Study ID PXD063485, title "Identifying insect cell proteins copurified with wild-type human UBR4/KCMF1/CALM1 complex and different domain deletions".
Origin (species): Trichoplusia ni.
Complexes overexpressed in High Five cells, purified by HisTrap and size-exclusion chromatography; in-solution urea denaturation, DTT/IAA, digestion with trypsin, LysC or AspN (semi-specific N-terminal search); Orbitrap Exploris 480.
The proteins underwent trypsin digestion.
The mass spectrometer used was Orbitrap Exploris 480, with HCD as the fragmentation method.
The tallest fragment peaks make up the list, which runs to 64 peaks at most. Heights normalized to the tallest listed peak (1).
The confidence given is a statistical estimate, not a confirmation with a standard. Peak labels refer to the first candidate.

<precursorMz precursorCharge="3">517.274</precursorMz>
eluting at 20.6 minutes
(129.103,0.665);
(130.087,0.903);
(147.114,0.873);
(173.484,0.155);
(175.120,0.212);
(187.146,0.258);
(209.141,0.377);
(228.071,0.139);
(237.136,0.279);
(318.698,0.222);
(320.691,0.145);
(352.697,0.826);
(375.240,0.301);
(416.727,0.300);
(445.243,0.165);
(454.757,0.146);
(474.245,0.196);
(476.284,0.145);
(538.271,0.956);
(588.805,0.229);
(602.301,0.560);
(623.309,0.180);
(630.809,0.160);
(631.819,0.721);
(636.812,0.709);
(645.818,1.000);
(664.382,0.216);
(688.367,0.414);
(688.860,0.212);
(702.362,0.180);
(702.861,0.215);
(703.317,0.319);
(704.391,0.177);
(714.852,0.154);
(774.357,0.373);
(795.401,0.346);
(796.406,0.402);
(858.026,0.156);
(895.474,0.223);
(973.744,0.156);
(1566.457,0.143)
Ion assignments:
129.10: y1-H2O
130.09: y1-NH3
147.11: y1
352.70: b5(2+)
416.73: b6(2+)
445.24: b7(2+)
538.27: b9(2+)
602.30: b10(2+)
636.81: b11-H2O(2+)
645.82: b11(2+)
688.37: y12-H2O(2+)
702.36: b12(2+)
702.86: b12(2+)+i
704.39: b5
Interpretation: RRIYDQGGEQSLK
ID confidence: 99%
Mods: none | Formula: C65H108N22O22 | Matched intensity: 55% | Backbone bonds with an ion: 7 of 12 | Protein's organism: Trichoplusia ni